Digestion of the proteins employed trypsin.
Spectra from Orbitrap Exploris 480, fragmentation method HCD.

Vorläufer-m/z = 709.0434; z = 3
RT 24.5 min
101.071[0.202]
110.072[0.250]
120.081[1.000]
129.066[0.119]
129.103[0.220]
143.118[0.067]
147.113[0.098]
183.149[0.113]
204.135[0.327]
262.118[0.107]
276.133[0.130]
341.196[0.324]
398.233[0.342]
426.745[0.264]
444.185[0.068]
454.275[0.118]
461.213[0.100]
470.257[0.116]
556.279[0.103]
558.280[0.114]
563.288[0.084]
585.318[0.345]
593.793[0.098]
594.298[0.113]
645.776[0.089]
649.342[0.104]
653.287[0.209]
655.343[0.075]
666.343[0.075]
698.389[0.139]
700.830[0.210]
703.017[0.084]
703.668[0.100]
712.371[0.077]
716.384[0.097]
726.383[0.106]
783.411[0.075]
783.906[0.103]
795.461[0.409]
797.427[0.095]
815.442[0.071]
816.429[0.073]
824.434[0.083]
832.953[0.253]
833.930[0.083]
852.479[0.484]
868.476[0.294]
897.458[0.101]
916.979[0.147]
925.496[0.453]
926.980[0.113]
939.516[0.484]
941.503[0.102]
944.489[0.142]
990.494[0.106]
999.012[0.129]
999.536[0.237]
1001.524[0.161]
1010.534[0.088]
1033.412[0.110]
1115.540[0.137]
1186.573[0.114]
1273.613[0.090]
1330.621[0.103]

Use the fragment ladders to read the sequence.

Precursor neutral mass is 2124.108 Da (m/z 709.0434, charge state 3+).

y-ion series, C-terminus onward, starting at 19.018 (water plus a proton):
y1 147.113: +128.095 = K
y2 204.135: +57.022 = G
y3 341.196: +137.061 = H
y4 454.275: +113.079 = L/I
y5 585.318: +131.043 = M
y6 698.389: +113.071 = L/I
y7 795.461: +97.072 = P
y8 852.479: +57.018 = G
y9 939.516: +87.037 = S
y10 1010.534: +71.018 = A
From: last y ion; to: whole peptide (MH+); difference: 1114.58 = residues not identified by this step

b ladder from the N-terminus, baseline proton = 1.007:
b(n) 129.066: +128.059 = a gap that fits Q, or A + G (order open)
b(n) 276.133: +147.067 = F
b(n) 461.213: +185.080 = a gap that fits A + N, or G + Q (order open)
b(n) 716.384: +255.171 = a gap that fits R + V (order open)
b(n) 815.442: +99.058 = V
b(n) 944.489: +129.047 = E
b(n) 1001.524: +57.035 = G

Given the precursor mass, the b ion at 1001.524 and the y ion at 1010.534 break bonds that are 114.06 apart: N

Putting the steps together: [128.059]F[185.080][255.171]VEGNASGPLMLHGK. This is not a full sequence. L = Leu or Ile.

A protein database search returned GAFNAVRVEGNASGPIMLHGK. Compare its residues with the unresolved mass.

The gap of 128.059 is GA, calculated 128.059.
The gap of 185.080 is NA, calculated 185.080.
The gap of 255.171 is VR, calculated 255.170.
The peptide's calculated mass is 2124.090 Da.

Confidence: 99%
Peaks accounted for: 120.081 (immonium F), 939.516 (y9), 852.479 (y8), 925.496 (y18^2+), 795.461 (y7), 585.318 (y5), 398.233 (y7^2+), 204.135 (y2), 341.196 (y3), 868.476 (y17^2+), 426.745 (y8^2+), 832.953 (y16^2+), 110.072 (immonium H), 129.103 (y1-H2O), 101.071 (a2), 1001.524 (b10), 916.979 (y18-NH3^2+), 944.489 (b9), 698.389 (y6), 1115.540 (b11), 276.133 (b3), 999.012 (y19^2+), 129.066 (b2), 454.275 (y4), 470.257 (y9^2+), 558.280 (b11^2+), 1186.573 (b12), 594.298 (b12^2+ 13C), 262.118 (internal-FN), 990.494 (y19-NH3^2+), 461.213 (b5), 593.793 (b12^2+), 147.113 (y1), 716.384 (b7), 797.427 (b8-H2O), 1273.613 (b13), 1010.534 (y10), 824.434 (y16-NH3^2+), 783.411 (y15^2+), 815.442 (b8), 444.185 (b5-NH3)